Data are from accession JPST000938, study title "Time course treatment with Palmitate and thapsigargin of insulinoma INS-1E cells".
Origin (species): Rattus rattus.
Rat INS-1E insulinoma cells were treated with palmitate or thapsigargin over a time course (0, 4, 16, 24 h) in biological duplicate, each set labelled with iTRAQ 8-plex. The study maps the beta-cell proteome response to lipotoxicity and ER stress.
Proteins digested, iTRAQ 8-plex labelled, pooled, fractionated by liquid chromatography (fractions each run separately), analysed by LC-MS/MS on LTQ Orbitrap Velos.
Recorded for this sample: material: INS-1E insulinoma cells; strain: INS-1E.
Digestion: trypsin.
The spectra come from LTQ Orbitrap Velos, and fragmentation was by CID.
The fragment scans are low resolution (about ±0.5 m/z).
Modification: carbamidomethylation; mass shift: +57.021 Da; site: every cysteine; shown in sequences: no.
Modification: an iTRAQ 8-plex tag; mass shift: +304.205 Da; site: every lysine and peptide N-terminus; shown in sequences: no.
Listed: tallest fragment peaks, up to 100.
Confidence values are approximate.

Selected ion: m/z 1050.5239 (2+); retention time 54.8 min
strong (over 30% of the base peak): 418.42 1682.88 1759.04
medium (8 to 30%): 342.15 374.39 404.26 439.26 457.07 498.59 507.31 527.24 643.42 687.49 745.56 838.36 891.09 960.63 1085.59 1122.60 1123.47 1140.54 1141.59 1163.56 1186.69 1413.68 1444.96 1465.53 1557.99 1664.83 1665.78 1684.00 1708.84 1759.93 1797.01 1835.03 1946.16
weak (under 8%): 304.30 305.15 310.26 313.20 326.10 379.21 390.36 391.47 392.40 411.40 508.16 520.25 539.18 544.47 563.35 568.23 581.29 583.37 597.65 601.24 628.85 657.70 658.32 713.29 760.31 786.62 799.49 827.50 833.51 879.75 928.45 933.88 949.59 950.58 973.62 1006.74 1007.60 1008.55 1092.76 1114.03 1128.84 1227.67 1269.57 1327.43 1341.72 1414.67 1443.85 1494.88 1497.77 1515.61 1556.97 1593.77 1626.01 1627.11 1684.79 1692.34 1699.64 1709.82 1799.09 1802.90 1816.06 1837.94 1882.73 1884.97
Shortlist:
1. LPATSGEPESAVISN[Deamidated]GEH | 0.98
PTMs: deamidation on N15; Calculated mass: 2099.0325 Da; Precursor error: +0.3 ppm; Protein: Hydroxymethylglutaryl-CoA synthase, cytoplasmic (Hmgcs1, P17425); Residues: 503-520; Observed mass: 2099.033 Da; Order not fixed by the main ion series: P2-T4, S5-G6, P8-E9, A11-V12, S14-N15, E17-H18
Marked peaks: 342.15 is y3; 390.36 is a1; 418.42 is b1; 439.26 is y4-H2O; 527.24 is y5-NH3; 687.49 is b4; 827.50 is y8; 960.63 is b7; 1122.60 is y11-H2O; 1123.47 is y11-H2O iso1; 1140.54 is y11; 1141.59 is y11 iso1; 1186.69 is b9; 1269.57 is y12; 1413.68 is y14; 1414.67 is y14 iso1; 1443.85 is b12; 1497.77 is y15-NH3; 1556.97 is b13; 1626.01 is b14-H2O; 1627.11 is b14-H2O iso1; 1664.83 is y17-H2O; 1682.88 is y17; 1684.00 is y17 iso1; 1759.04 is b15; 1759.93 is b15 iso1; 1799.09 is b16-NH3; 1816.06 is b16